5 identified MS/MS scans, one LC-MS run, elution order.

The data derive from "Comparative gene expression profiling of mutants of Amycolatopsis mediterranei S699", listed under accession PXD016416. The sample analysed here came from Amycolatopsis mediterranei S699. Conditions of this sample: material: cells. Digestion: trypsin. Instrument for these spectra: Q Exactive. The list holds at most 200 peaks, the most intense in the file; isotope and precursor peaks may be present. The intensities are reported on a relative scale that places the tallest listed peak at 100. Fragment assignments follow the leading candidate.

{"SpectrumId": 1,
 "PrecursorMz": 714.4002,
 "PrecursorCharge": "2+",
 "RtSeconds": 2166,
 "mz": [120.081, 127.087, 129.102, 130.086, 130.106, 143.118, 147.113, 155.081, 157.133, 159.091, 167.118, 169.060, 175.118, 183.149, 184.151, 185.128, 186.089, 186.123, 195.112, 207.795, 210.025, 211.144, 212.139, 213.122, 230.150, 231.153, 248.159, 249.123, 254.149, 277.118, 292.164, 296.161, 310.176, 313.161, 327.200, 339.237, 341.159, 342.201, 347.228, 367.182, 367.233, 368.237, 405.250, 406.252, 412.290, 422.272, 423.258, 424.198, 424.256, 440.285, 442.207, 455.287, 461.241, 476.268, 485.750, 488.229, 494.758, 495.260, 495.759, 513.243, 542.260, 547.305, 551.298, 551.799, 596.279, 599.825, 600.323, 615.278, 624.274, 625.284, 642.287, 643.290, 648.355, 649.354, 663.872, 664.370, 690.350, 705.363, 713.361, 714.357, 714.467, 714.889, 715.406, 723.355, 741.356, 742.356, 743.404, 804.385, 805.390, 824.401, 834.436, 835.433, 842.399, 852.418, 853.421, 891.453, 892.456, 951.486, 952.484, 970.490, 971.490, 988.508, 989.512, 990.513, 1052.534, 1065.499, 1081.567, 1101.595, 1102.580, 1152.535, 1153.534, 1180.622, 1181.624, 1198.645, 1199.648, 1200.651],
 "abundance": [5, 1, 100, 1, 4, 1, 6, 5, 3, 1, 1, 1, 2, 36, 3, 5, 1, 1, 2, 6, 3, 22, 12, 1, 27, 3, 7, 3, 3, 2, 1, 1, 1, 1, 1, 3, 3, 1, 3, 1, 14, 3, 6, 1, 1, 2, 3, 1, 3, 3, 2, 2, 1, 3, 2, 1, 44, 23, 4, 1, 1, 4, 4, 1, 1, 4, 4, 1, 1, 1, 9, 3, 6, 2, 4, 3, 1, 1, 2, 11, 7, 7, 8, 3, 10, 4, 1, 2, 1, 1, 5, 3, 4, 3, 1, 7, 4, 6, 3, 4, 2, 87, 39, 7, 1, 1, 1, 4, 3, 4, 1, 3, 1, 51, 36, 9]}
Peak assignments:
m/z 147.11: y1
m/z 248.16: y2
m/z 347.23: y3
m/z 476.27: y4
m/z 547.31: y5
m/z 648.36: y6
m/z 834.44: y7
m/z 891.45: y8
m/z 988.51: y9
m/z 494.76: y9^2
m/z 1101.60: y10
m/z 551.30: y10^2
m/z 1198.65: y11
m/z 599.83: y11^2
m/z 663.87: y12^2
m/z 230.15: b2
m/z 327.20: b3
m/z 440.29: b4
m/z 1081.57: b10
m/z 1180.62: b11
m/z 129.10: y1-H2O
m/z 130.09: y1-NH3
m/z 970.49: y9-H2O
m/z 485.75: y9-H2O^2
m/z 212.14: b2-H2O
m/z 213.12: b2-NH3
m/z 310.18: b3-NH3
m/z 422.27: b4-H2O
m/z 423.26: b4-NH3
m/z 412.29: a4
m/z 127.09: int PG-CO
m/z 155.08: int PG
m/z 183.15: int PL-CO
m/z 211.14: int PL
m/z 339.24: int KPL
m/z 341.16: int PGW
m/z 442.21: int PGWT
m/z 513.24: int PGWTA
m/z 642.29: int PGWTAE
m/z 159.09: immonium W
m/z 130.11: y1-H2O iso1
m/z 184.15: int PL-CO iso1
m/z 231.15: b2 iso1
m/z 495.26: y9^2 iso1
m/z 495.76: y9^2 iso2
m/z 551.80: y10^2 iso1
m/z 600.32: y11^2 iso1
m/z 643.29: int PGWTAE iso1
m/z 649.35: y6 iso1
m/z 664.37: y12^2 iso1
m/z 835.43: y7 iso1
m/z 892.46: y8 iso1
m/z 971.49: y9-H2O iso1
m/z 989.51: y9 iso1
m/z 990.51: y9 iso2
m/z 1181.62: b11 iso1
m/z 1199.65: y11 iso1
m/z 1200.65: y11 iso2
First choice: TKPLPGWTAEVTK 99%

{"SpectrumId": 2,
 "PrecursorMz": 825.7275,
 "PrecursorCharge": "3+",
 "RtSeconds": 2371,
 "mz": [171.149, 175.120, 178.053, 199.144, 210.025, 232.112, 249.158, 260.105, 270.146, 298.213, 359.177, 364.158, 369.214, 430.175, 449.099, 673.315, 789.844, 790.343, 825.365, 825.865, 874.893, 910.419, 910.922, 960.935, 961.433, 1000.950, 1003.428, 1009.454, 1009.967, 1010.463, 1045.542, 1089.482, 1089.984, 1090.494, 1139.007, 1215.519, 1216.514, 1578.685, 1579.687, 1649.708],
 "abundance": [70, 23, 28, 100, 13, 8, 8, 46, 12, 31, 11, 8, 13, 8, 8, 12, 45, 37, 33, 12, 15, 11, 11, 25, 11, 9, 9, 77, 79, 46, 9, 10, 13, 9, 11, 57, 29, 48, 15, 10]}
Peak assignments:
m/z 175.12: y1
m/z 1003.43: y8
m/z 1215.52: y10
m/z 1578.69: y13
m/z 789.84: y13^2
m/z 1649.71: y14
m/z 874.89: y15^2
m/z 910.42: y16^2
m/z 960.94: y17^2
m/z 1009.45: y18^2
m/z 1089.48: y19^2
m/z 1139.01: y20^2
m/z 199.14: b2
m/z 298.21: b3
m/z 1000.95: y18-NH3^2
m/z 171.15: a2
m/z 232.11: int VC[+57.0215]-CO
m/z 260.11: int VC[+57.0215]
m/z 270.15: int PTA
m/z 364.16: int PEH
m/z 369.21: int PTAV
m/z 430.18: int C[+57.0215]PTA
m/z 790.34: y13^2 iso1
m/z 910.92: y16^2 iso1
m/z 961.43: y17^2 iso1
m/z 1089.98: y19^2 iso1
m/z 1090.49: y19^2 iso2
m/z 1216.51: y10 iso1
m/z 1579.69: y13 iso1
First choice: VVVC[+57.0215]PTAVAPEHPDSYYNVSDR 99%

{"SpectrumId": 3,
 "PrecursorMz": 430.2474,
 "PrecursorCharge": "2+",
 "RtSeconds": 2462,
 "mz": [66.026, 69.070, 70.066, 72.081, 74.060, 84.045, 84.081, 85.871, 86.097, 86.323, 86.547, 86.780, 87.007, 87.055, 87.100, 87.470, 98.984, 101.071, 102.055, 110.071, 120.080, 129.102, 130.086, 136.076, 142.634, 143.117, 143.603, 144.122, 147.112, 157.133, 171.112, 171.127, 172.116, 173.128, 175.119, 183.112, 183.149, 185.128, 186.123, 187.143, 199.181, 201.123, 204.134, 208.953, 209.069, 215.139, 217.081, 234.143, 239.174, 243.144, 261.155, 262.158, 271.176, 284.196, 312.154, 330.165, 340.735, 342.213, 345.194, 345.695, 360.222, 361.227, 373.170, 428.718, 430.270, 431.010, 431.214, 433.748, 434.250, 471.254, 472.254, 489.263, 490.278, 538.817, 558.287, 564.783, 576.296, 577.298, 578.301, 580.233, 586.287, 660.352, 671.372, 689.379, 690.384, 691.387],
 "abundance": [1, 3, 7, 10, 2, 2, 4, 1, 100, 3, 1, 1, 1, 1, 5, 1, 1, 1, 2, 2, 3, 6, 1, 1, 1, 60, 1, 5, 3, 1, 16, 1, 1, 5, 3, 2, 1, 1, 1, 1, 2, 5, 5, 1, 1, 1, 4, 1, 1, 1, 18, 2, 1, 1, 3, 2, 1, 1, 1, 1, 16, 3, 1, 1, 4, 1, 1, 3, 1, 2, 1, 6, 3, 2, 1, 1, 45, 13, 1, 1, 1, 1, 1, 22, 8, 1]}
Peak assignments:
m/z 147.11: y1
m/z 204.13: y2
m/z 261.16: y3
m/z 360.22: y4
m/z 489.26: y5
m/z 576.30: y6
m/z 689.38: y7
m/z 345.19: y7^2
m/z 171.11: b2
m/z 284.20: b3
m/z 129.10: y1-H2O
m/z 130.09: y1-NH3
m/z 186.12: y2-H2O
m/z 243.14: y3-H2O
m/z 342.21: y4-H2O
m/z 471.25: y5-H2O
m/z 558.29: y6-H2O
m/z 671.37: y7-H2O
m/z 143.12: a2
m/z 173.13: int IS-CO
m/z 183.11: int IS-H2O
m/z 201.12: int IS
m/z 217.08: int SE
m/z 312.15: int ISE-H2O
m/z 330.17: int ISE
m/z 373.17: int SEVG
m/z 72.08: immonium V
m/z 84.05: immonium E-H2O
m/z 84.08: immonium K-NH3
m/z 86.10: immonium L/I
m/z 102.06: immonium E
m/z 144.12: a2 iso1
m/z 172.12: b2 iso1
m/z 262.16: y3 iso1
m/z 345.70: y7^2 iso1
m/z 361.23: y4 iso1
m/z 472.25: y5-H2O iso1
m/z 577.30: y6 iso1
m/z 578.30: y6 iso2
m/z 690.38: y7 iso1
m/z 691.39: y7 iso2
First choice: GLISEVGGK 99%

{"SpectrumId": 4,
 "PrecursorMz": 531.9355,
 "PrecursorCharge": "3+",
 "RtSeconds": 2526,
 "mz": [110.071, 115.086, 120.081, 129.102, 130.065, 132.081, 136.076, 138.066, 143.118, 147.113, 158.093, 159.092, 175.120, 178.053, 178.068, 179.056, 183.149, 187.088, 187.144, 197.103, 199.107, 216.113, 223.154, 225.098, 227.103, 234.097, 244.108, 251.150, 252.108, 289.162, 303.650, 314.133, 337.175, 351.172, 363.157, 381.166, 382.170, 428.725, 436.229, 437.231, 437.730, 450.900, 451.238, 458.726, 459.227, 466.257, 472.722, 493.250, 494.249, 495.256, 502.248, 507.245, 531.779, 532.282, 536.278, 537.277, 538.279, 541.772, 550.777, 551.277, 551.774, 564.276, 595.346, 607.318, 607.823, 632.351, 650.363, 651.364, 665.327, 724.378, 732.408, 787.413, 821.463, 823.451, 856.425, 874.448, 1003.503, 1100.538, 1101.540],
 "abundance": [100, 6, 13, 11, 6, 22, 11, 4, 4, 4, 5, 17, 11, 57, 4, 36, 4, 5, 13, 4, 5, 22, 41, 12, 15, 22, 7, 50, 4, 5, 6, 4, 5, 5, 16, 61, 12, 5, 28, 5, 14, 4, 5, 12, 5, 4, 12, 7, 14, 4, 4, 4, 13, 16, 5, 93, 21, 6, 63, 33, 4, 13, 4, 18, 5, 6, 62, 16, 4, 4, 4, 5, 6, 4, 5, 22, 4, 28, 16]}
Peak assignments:
m/z 175.12: y1
m/z 289.16: y3
m/z 436.23: y4
m/z 537.28: y5
m/z 650.36: y6
m/z 787.41: y7
m/z 874.45: y8
m/z 437.73: y8^2
m/z 1003.50: y9
m/z 502.25: y9^2
m/z 1100.54: y10
m/z 550.78: y10^2
m/z 607.32: y11^2
m/z 450.90: y12^3
m/z 244.11: b2
m/z 381.17: b3
m/z 494.25: b4
m/z 472.72: b8^2
m/z 158.09: y1-NH3
m/z 632.35: y6-H2O
m/z 856.43: y8-H2O
m/z 428.73: y8-H2O^2
m/z 493.25: y9-H2O^2
m/z 541.77: y10-H2O^2
m/z 363.16: b3-H2O
m/z 216.11: a2
m/z 466.26: a4
m/z 197.10: int SH-CO
m/z 199.11: int PE-CO
m/z 223.15: int HL-CO
m/z 225.10: int SH
m/z 227.10: int PE
m/z 251.15: int HL
m/z 314.13: int PES
m/z 437.23: int WHL
m/z 564.28: int PESHL
m/z 665.33: int PESHLT
m/z 110.07: immonium H
m/z 120.08: immonium F
m/z 159.09: immonium W
m/z 382.17: b3 iso1
m/z 451.24: y12^3 iso1
m/z 495.26: b4 iso1
m/z 538.28: y5 iso1
m/z 551.28: y10^2 iso1
m/z 551.77: y10^2 iso2
m/z 607.82: y11^2 iso1
m/z 651.36: y6 iso1
m/z 1101.54: y10 iso1
First choice: GWHLPESHLTFGGR 99%

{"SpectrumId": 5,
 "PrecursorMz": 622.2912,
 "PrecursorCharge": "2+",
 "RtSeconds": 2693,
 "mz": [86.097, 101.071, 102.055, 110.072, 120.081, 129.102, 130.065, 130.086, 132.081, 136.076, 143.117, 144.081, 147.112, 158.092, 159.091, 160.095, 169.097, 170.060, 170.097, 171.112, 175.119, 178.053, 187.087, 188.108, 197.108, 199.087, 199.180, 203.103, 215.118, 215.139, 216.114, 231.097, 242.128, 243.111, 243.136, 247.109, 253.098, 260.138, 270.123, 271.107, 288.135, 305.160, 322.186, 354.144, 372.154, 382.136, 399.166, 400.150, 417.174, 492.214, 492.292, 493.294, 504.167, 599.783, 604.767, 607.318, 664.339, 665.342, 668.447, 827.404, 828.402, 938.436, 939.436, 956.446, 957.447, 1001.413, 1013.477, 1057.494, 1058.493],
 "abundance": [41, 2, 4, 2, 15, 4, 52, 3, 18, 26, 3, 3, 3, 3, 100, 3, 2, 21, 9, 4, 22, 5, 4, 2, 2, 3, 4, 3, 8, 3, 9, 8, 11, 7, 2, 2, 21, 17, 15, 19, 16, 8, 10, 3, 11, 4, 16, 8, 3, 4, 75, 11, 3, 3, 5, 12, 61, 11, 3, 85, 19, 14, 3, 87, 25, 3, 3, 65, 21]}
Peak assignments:
m/z 175.12: y1
m/z 322.19: y2
m/z 492.29: y4
m/z 607.32: y5
m/z 664.34: y6
m/z 827.40: y7
m/z 956.45: y8
m/z 1057.49: y9
m/z 288.14: b2
m/z 417.17: b3
m/z 158.09: y1-NH3
m/z 305.16: y2-NH3
m/z 938.44: y8-H2O
m/z 270.12: b2-H2O
m/z 399.17: b3-H2O
m/z 260.14: a2
m/z 143.12: int GL-CO
m/z 171.11: int GL
m/z 203.10: int TE-CO
m/z 231.10: int TE
m/z 86.10: immonium L/I
m/z 102.06: immonium E
m/z 120.08: immonium F
m/z 136.08: immonium Y
m/z 159.09: immonium W
m/z 160.10: immonium W iso1
m/z 493.29: y4 iso1
m/z 665.34: y6 iso1
m/z 828.40: y7 iso1
m/z 939.44: y8-H2O iso1
m/z 957.45: y8 iso1
m/z 1058.49: y9 iso1
First choice: WTEYGDGLFR 99%